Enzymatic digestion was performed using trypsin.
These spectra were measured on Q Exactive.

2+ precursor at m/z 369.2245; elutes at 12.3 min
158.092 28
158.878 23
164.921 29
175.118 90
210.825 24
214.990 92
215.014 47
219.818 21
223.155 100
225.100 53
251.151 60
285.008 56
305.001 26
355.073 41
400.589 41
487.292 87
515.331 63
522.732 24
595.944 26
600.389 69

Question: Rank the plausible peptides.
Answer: HLVAAAR (prob. 90%)

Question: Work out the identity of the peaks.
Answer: y1 = 175.118 | y5 = 487.292 | y6 = 600.389 | b2 = 251.151 | y1-NH3 = 158.092 | a2 = 223.155

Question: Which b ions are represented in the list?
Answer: b2.

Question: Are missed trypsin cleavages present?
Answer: No.

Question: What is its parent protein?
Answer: Argininosuccinate synthase (argG, P9WPW7), residues 101 to 107.